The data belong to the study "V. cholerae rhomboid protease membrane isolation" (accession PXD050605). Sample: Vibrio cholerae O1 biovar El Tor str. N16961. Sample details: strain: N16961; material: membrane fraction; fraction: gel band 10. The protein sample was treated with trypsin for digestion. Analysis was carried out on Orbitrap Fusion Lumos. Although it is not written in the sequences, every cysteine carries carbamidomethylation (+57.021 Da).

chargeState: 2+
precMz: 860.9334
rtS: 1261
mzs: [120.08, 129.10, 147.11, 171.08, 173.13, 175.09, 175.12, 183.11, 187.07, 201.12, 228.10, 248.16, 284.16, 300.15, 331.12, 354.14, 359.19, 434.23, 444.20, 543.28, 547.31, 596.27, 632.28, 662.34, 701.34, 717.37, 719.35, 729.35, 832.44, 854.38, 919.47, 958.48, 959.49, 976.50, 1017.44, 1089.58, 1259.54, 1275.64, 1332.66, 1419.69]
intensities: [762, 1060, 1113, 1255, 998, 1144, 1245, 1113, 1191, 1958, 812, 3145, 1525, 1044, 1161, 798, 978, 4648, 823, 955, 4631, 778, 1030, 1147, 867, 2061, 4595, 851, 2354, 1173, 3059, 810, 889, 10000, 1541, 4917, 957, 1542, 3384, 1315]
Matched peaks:
147.11 → y1
248.16 → y2
434.23 → y4
547.31 → y5
662.34 → y6
719.35 → y7
832.44 → y8
919.47 → y9
976.50 → y10
1089.58 → y11
1275.64 → y13
1332.66 → y14
1419.69 → y15
201.12 → b2
632.28 → b7
129.10 → y1-H2O
359.19 → y3-H2O
701.34 → y7-H2O
958.48 → y10-H2O
183.11 → b2-H2O
284.16 → b3-H2O
173.13 → a2
187.07 → internal GE
300.15 → internal GEL
331.12 → internal SGGE
959.49 → y10-H2O iso1
Suggested sequence: ISTSGGELGSLGDIGETK (very high, 99%)
Modifications: none
Calculated mass: 1719.8527 Da
Error: -0.2 ppm
Intensity explained: 80%
Bond coverage: 14 of 17
From protein: Outer membrane protein W (ompW, P17266)
Position in protein: 86-103
Taxon: Vibrio cholerae